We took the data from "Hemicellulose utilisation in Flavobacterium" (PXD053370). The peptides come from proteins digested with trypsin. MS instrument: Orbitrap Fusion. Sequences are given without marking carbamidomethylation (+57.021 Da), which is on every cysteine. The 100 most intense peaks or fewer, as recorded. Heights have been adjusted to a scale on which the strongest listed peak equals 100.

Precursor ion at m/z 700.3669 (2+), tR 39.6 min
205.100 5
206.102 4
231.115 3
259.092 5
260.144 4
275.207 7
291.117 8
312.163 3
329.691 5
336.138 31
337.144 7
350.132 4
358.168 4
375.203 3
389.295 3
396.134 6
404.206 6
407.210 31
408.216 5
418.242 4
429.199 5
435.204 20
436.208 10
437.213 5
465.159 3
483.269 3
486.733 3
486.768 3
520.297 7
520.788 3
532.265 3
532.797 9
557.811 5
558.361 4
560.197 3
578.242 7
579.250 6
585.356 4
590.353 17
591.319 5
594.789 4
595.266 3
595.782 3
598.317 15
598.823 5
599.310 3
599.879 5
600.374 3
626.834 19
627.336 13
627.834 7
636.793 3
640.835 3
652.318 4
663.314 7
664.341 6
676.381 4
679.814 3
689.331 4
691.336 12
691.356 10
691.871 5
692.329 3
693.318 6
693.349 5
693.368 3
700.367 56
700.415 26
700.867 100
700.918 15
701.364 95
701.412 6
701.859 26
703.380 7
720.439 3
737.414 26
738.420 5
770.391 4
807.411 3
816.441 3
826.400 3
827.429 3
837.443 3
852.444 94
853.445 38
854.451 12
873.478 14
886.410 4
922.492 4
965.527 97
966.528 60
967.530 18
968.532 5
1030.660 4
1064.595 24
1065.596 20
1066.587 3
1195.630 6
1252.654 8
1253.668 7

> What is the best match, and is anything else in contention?
1. FGMVIDFSDLKK - near certain, 99%

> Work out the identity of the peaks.
275.21 y2; 590.35 y5; 737.41 y6; 852.44 y7; 965.53 y8; 483.27 y8^2; 1064.60 y9; 532.80 y9^2; 1195.63 y10; 598.32 y10^2; 1252.65 y11; 626.83 y11^2; 205.10 b2; 336.14 b3; 435.20 b4; 663.31 b6; 407.21 a4; 691.36 prec-H2O^2; 700.37 prec^2; 231.12 int(MV); 350.13 int(DFS); 465.16 int(DFSD); 337.14 b3 isotope; 408.22 a4 isotope; 436.21 b4 isotope; 437.21 b4 2nd isotope; 598.82 y10^2 isotope; 627.34 y11^2 isotope; 627.83 y11^2 2nd isotope; 738.42 y6 isotope; 853.45 y7 isotope; 854.45 y7 2nd isotope; 966.53 y8 isotope; 967.53 y8 2nd isotope; 968.53 y8 3rd isotope; 1065.60 y9 isotope; 1253.67 y11 isotope

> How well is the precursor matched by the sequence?
The calculated m/z comes out at 700.3681, for an error of -1.8 ppm.

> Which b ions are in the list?
b2, b3, b4 and b6.

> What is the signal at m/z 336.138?
The annotation at m/z 336.138 is b3, which stands for the first 3 residues (FGM), charge 1+.

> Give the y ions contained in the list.
y2, y5, y6, y7, y8, y9, y10 and y11.